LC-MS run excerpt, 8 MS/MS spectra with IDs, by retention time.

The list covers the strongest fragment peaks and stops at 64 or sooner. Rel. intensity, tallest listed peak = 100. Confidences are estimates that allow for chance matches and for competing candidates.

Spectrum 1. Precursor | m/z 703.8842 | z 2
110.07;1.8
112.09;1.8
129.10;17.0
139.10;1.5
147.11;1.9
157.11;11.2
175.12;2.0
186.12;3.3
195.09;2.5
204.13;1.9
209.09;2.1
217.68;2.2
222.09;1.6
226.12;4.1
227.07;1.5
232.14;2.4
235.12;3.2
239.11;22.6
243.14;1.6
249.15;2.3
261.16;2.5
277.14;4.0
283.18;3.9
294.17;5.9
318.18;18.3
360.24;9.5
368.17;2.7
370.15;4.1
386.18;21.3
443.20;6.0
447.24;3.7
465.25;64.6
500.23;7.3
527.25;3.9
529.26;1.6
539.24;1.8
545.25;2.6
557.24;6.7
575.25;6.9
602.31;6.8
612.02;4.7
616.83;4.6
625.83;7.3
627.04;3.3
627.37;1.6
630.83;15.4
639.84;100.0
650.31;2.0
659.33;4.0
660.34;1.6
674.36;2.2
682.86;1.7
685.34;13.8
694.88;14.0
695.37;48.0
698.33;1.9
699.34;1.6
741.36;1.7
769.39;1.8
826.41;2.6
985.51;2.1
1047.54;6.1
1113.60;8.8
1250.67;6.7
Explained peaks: 147.11 y1, 360.24 y3, 1113.60 y12, 1250.67 y13, 625.83 y13++, 294.17 b2, 1047.54 b11, 630.83 b13++, 129.10 y1-H2O, 616.83 y13-H2O++, 277.14 b2-NH3, 694.88 precursor-H2O++, 695.37 precursor-NH3++, 110.07 Imm-H, 112.09 Imm-R-NH3
Top hit: RHPVVAGGSGEGRK
P(correct): 90%
Competing matches: n/a

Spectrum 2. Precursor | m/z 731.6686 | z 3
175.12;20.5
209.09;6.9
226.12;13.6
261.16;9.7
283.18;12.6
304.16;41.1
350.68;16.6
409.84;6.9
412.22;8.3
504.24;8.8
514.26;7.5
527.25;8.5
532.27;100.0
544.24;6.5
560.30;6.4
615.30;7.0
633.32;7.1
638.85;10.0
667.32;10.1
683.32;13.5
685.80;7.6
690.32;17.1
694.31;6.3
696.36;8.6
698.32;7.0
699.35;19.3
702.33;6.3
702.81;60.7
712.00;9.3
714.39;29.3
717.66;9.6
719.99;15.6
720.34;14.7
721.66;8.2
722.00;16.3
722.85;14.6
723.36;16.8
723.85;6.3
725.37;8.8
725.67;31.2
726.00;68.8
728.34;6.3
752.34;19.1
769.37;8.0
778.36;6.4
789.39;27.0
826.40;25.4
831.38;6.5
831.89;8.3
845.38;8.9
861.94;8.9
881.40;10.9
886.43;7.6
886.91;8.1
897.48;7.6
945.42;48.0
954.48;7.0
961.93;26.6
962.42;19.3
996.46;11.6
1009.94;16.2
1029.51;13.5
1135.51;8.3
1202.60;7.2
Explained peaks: 175.12 y1, 304.16 y2, 504.24 y4, 690.32 y5, 789.39 y6, 1135.51 y10, 961.93 y18++, 544.24 b5, 350.68 b6++, 702.81 b14++, 752.34 b15++, 845.38 b16++, 945.42 b18++, 1009.94 b19++, 881.40 y16-NH3++, 683.32 b6-NH3, 725.67 precursor-H2O+++, 726.00 precursor-NH3+++
Top hit: NRGSERPSSSSGSDVWAEER
P(correct): 90%
Competing matches: n/a

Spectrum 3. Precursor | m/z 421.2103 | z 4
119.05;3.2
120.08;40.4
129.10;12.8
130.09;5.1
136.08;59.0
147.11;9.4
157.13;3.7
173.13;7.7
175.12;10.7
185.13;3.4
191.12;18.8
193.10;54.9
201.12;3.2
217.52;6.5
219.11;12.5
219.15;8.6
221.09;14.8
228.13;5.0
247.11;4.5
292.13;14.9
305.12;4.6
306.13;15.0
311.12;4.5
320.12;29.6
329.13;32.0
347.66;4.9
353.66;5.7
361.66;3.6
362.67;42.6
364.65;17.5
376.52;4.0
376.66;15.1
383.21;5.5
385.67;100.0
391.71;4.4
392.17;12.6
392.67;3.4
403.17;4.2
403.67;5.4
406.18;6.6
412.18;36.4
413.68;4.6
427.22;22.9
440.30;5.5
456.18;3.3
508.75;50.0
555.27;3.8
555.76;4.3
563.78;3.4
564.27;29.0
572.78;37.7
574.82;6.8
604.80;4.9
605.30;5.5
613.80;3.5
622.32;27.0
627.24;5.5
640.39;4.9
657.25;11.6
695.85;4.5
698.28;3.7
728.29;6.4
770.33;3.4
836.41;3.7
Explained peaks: 175.12 y1, 383.21 y3, 391.71 y6++, 427.22 y7++, 508.75 y8++, 572.78 y9++, 622.32 y10++, 695.85 y11++, 221.09 b2, 292.13 b3, 836.41 y7-NH3, 563.78 y9-H2O++, 564.27 y9-NH3++, 613.80 y10-NH3++, 193.10 a2, 191.12 int. AF-CO, 219.11 int. AF, 228.13 int. VQ, 120.08 Imm-F, 136.08 Imm-Y
Top hit: GYAFVQYANERHAR
P(correct): 99%
Competing matches: n/a

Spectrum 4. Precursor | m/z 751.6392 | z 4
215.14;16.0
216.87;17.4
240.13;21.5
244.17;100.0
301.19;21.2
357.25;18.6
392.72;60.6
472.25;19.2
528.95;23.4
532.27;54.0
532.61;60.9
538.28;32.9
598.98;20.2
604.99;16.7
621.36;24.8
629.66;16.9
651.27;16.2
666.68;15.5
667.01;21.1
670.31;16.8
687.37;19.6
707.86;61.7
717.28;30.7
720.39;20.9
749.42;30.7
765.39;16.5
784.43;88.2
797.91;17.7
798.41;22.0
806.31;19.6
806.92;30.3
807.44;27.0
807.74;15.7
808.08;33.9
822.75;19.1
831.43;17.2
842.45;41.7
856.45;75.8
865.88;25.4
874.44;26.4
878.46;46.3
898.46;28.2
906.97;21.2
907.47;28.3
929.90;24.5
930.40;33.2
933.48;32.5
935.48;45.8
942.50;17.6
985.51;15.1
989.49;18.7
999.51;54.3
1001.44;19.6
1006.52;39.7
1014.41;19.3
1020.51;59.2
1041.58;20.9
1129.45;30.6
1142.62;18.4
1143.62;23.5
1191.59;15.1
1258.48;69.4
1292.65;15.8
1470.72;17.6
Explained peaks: 244.17 y2, 357.25 y3, 621.36 y5, 749.42 y6, 1006.52 y8, 1191.59 y10, 1292.65 y11, 878.46 b8, 707.86 b12++, 472.25 b12+++, 806.92 b14++, 538.28 b14+++, 856.45 b15++, 906.97 b16++, 604.99 b16+++, 935.48 b17++, 999.51 b18++, 666.68 b18+++, 989.49 b9-H2O, 797.91 b14-H2O++, 798.41 b14-NH3++, 898.46 b16-NH3++, 667.01 b18+++ M+1, 907.47 b16++ M+1
Top hit: SSSRIFLSERHNPTVTGQQEQTYLPK
P(correct): 90%
Competing matches: n/a

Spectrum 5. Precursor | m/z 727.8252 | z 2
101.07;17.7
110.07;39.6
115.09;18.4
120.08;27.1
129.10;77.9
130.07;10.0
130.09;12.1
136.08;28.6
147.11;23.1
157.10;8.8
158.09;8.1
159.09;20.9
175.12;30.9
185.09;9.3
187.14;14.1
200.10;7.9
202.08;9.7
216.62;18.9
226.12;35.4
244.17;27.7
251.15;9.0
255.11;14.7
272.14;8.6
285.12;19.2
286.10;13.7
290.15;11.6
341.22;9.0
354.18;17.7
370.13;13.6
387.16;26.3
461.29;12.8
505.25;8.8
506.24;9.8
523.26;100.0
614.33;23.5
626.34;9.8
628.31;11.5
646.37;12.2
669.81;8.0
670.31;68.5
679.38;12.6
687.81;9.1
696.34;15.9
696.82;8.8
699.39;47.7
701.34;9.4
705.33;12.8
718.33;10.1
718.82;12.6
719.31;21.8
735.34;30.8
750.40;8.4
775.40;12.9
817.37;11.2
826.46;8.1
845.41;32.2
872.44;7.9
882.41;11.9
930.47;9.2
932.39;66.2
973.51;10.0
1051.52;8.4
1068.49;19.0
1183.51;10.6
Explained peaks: 175.12 y1, 523.26 y4, 735.34 y6, 882.41 y7, 1068.49 y8, 1183.51 y9, 670.31 y10++, 272.14 b2, 387.16 b3, 817.37 b6, 932.39 b7, 158.09 y1-NH3, 505.25 y4-H2O, 506.24 y4-NH3, 255.11 b2-NH3, 370.13 b3-NH3, 718.82 precursor-H2O++, 719.31 precursor-NH3++, 101.07 Imm-Q, 120.08 Imm-F, 136.08 Imm-Y, 159.09 Imm-W
Top hit: DRDWFPDQGYR
P(correct): 99%
Competing matches: n/a

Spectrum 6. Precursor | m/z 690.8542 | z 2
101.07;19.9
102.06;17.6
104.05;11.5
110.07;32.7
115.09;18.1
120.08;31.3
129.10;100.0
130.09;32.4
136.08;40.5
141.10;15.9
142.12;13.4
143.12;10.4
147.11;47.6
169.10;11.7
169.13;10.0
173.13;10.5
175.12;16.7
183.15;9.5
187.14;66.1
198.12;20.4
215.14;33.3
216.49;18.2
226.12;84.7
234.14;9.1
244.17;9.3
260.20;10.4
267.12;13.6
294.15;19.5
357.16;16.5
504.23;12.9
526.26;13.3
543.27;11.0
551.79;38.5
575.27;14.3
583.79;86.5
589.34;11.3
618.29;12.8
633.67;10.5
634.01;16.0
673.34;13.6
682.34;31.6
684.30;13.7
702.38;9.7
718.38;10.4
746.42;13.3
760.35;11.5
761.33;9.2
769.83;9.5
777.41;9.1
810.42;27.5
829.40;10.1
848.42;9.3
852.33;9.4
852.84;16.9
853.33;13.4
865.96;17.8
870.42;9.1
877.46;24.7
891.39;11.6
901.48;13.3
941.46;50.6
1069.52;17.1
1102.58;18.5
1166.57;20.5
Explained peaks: 147.11 y1, 294.15 y2, 810.42 y6, 941.46 y7, 1069.52 y8, 1166.57 y9, 583.79 y9++, 215.14 b2, 129.10 y1-H2O, 130.09 y1-NH3, 746.42 y6-CH4SO, 877.46 y7-CH4SO, 1102.58 y9-CH4SO, 551.79 y9-CH4SO++, 575.27 y9-NH3++, 829.40 b7-NH3, 187.14 a2, 682.34 precursor-NH3++, 357.16 int. PQM, 504.23 int. PQMF, 760.35 int. PQMFQQ, 101.07 Imm-Q, 104.05 Imm-M, 120.08 Imm-F
Top hit: LTPQMFQQLM(ox)K
P(correct): 99%
Competing matches: n/a

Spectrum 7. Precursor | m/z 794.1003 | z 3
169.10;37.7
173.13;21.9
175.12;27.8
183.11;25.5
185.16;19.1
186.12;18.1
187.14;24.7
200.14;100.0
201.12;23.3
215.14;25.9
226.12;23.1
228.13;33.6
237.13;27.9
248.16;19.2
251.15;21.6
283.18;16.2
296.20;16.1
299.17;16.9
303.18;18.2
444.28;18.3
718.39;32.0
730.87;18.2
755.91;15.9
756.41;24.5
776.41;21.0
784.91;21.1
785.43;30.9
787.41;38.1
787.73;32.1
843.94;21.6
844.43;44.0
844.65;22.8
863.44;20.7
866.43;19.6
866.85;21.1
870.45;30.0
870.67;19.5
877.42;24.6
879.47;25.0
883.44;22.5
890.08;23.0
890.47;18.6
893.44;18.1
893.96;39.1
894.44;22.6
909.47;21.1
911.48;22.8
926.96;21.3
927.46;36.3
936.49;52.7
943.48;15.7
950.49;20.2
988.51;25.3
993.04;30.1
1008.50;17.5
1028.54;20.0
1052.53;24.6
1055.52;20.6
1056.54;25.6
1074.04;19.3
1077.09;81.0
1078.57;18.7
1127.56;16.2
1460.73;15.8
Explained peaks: 248.16 y2, 444.28 y4, 1460.73 y13, 730.87 y13++, 787.41 y14++, 843.94 y15++, 879.47 y16++, 936.49 y17++, 993.04 y18++, 1028.54 y19++, 1077.09 y20++, 718.39 y20+++, 228.13 b2, 870.45 y16-H2O++, 200.14 a2, 299.17 int. AIN
Top hit: NLPAINALISQDERISSNPVTK
P(correct): 90%
Competing matches: n/a

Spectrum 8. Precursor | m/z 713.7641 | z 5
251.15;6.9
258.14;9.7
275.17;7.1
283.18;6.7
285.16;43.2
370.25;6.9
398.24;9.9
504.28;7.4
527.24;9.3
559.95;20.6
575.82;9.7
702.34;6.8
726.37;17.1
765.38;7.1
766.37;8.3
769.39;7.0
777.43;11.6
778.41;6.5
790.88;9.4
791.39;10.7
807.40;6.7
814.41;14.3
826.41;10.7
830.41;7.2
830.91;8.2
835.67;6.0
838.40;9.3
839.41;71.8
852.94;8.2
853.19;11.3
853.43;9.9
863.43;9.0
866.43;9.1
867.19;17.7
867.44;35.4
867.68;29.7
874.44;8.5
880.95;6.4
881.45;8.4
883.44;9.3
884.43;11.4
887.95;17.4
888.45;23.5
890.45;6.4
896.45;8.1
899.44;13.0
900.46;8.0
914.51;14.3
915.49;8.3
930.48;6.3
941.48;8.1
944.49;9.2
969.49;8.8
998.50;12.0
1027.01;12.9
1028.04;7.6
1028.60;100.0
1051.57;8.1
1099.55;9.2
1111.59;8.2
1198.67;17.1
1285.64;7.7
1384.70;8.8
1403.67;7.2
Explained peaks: 275.17 y2, 914.51 y7, 1051.57 y8, 575.82 y9++, 726.37 y12++, 790.88 y13++, 839.41 y14++, 559.95 y14+++, 969.49 y16++, 1027.01 y17++, 998.50 b9, 1111.59 b10, 1384.70 b12, 814.41 b14++, 887.95 b15++, 944.49 b16++, 884.43 b23+++, 258.14 y2-NH3, 830.41 y14-H2O++, 504.28 int. KDFL, 791.39 y13++ M+1, 830.91 y14-H2O++ M+1, 888.45 b15++ M+1
Top hit: VGALWREADLSWKDFLPEGEDVHHFLLEQK
P(correct): 90%
Competing matches: n/a

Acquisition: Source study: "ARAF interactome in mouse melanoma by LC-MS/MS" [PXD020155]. The sample was prepared from Mus musculus. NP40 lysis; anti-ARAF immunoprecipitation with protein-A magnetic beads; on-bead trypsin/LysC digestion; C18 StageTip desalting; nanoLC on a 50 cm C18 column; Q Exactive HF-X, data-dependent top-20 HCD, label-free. Recorded for this sample: strain: NRAS-mutated mouse melanoma cells; material: cultured melanoma cells; medium: HAM F-12 with 10% fetal bovine serum; extract: anti-ARAF immunoprecipitation, on-bead tryptic digest. The digesting enzyme was trypsin. Fragmentation: HCD; instrument: Q Exactive HF-X.